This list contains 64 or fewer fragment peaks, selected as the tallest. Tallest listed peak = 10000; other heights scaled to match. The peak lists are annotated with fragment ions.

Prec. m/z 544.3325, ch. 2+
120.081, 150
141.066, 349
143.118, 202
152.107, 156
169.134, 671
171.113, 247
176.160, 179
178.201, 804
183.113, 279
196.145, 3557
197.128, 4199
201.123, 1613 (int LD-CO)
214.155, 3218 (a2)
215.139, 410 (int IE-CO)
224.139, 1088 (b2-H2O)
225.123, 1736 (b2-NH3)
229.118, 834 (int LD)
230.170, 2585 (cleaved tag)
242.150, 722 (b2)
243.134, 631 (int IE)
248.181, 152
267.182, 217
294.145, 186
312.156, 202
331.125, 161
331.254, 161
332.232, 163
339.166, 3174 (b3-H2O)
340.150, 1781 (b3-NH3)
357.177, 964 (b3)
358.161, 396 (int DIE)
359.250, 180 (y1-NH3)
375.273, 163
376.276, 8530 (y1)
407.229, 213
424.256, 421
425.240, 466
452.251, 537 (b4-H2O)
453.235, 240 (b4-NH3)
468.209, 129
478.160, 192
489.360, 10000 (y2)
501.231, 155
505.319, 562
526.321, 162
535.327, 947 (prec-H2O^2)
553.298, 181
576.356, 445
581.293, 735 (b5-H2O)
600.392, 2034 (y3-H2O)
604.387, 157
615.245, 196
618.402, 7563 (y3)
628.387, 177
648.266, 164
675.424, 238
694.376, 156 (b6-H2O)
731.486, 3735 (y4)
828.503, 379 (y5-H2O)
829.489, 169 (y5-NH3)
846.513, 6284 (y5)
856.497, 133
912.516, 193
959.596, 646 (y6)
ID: QLDIELK(tmt)
Match confidence: 0.50
Competing matches: QLDLELK(tmt), 0.50
Mass alone cannot separate the I and L versions.
Neutral mass: 1086.650 Da

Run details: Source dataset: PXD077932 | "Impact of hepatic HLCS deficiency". The sample comes from Mus musculus. Protease used: trypsin. The fragmentation method was HCD, and the measurements were made on Orbitrap Fusion Lumos.